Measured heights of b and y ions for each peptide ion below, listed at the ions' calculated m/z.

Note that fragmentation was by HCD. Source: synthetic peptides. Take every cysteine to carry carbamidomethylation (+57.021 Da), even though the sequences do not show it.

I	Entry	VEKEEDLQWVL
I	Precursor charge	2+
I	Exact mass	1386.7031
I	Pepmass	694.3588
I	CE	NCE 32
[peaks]
132.102: 0.095 y1
229.118: 0.127 b2
231.170: 0.322 y2
357.213: 0.026 b3
417.250: 0.039 y3
422.208: 0.036 b7++
486.238: 0.165 b8++
579.277: 0.166 b9++
615.298: 0.170 b5
628.812: 0.024 b10++
730.325: 0.146 b6
843.409: 0.211 b7
971.468: 1.000 b8
1157.547: 0.454 b9
END

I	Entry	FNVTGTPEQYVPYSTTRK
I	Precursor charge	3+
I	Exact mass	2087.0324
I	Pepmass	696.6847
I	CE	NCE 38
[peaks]
147.113: 0.006 y1
262.119: 0.496 b2
361.187: 0.041 b3
404.262: 0.013 y3
426.732: 0.044 y7++
462.235: 0.008 b4
505.309: 0.028 y4
592.341: 0.109 y5
620.304: 0.039 b6
717.357: 0.010 b7
734.875: 0.040 y12++
755.405: 0.104 y6
852.457: 1.000 y7
951.526: 0.148 y8
974.458: 0.011 b9
1114.589: 0.149 y9
1242.648: 0.066 y10
1371.690: 0.011 y11
1468.743: 0.052 y12
END

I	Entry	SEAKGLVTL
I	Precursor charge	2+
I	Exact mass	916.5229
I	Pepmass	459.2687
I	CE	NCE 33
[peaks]
132.102: 0.831 y1
217.082: 0.409 b2
233.150: 1.000 y2
288.119: 0.078 b3
393.721: 0.064 b8++
416.214: 0.057 b4
473.235: 0.122 b5
586.320: 0.508 b6
630.419: 0.037 y6
685.388: 0.467 b7
701.456: 0.172 y7
786.436: 0.127 b8
END

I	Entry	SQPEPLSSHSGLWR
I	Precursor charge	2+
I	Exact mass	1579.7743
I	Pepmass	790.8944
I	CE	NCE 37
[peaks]
175.119: 0.172 y1
216.098: 0.569 b2
313.151: 0.022 b3
361.198: 0.089 y2
421.717: 0.021 y7++
465.233: 0.115 y8++
474.282: 0.018 y3
521.775: 0.076 y9++
531.304: 0.125 y4
570.301: 0.386 y10++
618.336: 0.281 y5
755.395: 0.229 y6
842.427: 0.219 y7
929.459: 0.558 y8
1042.543: 0.156 y9
1139.596: 1.000 y10
1268.638: 0.066 y11
1365.691: 0.402 y12
END

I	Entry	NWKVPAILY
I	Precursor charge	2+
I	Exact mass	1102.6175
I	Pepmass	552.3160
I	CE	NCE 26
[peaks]
182.081: 0.361 y1
295.165: 0.413 y2
301.130: 0.065 b2
348.695: 0.015 b6++
405.237: 0.150 b7++
408.249: 0.010 y3
429.224: 0.021 b3
461.779: 0.121 b8++
528.293: 0.122 b4
576.339: 0.055 y5
625.346: 0.006 b5
675.408: 0.017 y6
696.383: 0.190 b6
803.503: 0.100 y7
809.467: 1.000 b7
922.551: 0.242 b8
END

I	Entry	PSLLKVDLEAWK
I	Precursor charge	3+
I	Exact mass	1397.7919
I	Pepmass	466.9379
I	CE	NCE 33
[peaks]
147.113: 0.643 y1
185.092: 0.490 b2
270.181: 0.051 b5++
298.176: 0.515 b3
319.715: 0.092 b6++
333.192: 0.606 y2
377.229: 0.141 b7++
404.229: 0.478 y3
411.260: 0.256 b4
494.777: 0.460 y8++
498.292: 0.077 b9++
533.272: 0.327 y4
539.355: 0.143 b5
551.319: 0.394 y9++
607.861: 0.229 y10++
646.356: 0.452 y5
651.377: 1.000 y11++
753.451: 0.080 b7
761.383: 0.876 y6
860.451: 0.855 y7
988.546: 0.406 y8
995.577: 0.081 b9
1066.614: 0.106 b10
1101.630: 0.135 y9
END

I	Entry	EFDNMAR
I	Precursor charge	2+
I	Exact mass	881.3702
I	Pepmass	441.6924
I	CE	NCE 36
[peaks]
175.119: 1.000 y1
246.156: 0.800 y2
377.197: 0.583 y3
491.239: 0.956 y4
606.266: 0.915 y5
753.335: 0.100 y6
END

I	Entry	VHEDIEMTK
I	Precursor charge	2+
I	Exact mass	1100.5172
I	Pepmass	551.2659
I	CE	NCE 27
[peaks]
147.113: 0.066 y1
237.135: 0.430 b2
248.160: 0.070 y2
366.177: 0.069 b3
379.201: 0.058 y3
478.213: 0.005 b8++
481.204: 0.033 b4
501.732: 1.000 y8++
508.244: 0.028 y4
594.288: 0.023 b5
621.328: 0.063 y5
723.331: 0.062 b6
736.355: 0.105 y6
854.371: 0.046 b7
865.397: 0.555 y7
955.419: 0.027 b8
1002.456: 0.026 y8
END

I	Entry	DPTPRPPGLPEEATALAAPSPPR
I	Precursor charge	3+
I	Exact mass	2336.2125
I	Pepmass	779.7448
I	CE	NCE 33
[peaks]
175.119: 0.101 y1
213.087: 0.112 b2
272.172: 0.020 y2
277.158: 0.102 y5++
314.135: 0.150 b3
369.224: 0.116 y3
456.257: 0.049 y4
466.253: 0.020 b9++
514.780: 0.024 b10++
553.309: 1.000 y5
567.289: 0.059 b5
579.301: 0.079 b11++
624.346: 0.574 y6
643.822: 0.174 b12++
679.341: 0.148 b13++
695.383: 0.734 y7
729.865: 0.108 b14++
765.383: 0.093 b15++
808.468: 0.463 y8
818.416: 0.028 b8
821.925: 0.058 b16++
857.444: 0.058 b17++
879.505: 0.242 y9
931.500: 0.387 b9
980.552: 0.146 y10
1012.550: 0.069 y20++
1051.589: 0.058 y11
1157.595: 0.109 b11
1286.638: 0.044 b12
END

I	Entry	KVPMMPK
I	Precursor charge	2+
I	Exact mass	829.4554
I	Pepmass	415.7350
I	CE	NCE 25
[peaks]
147.113: 0.038 y1
228.171: 0.108 b2
244.166: 0.190 y2
302.153: 0.120 y5++
351.688: 0.005 y6++
375.206: 0.026 y3
506.247: 0.024 y4
587.304: 0.022 b5
603.299: 1.000 y5
684.357: 0.008 b6
702.368: 0.121 y6
END

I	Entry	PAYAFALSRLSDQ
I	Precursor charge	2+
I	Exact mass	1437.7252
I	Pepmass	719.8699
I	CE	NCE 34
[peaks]
147.076: 0.149 y1
169.097: 1.000 b2
262.103: 0.119 y2
332.160: 0.607 b3
349.135: 0.017 y3
403.198: 0.274 b4
445.241: 0.002 y8++
462.219: 0.017 y4
489.264: 0.018 b9++
518.775: 0.002 y9++
550.266: 0.053 b5
589.322: 0.002 b11++
621.303: 0.038 b6
646.835: 0.005 b12++
705.353: 0.151 y6
734.387: 0.006 b7
818.437: 0.184 y7
889.474: 0.292 y8
977.520: 0.022 b9
1036.542: 0.346 y9
1107.579: 0.254 y10
1177.636: 0.012 b11
1270.643: 0.213 y11
1292.663: 0.020 b12
1341.680: 0.113 y12
END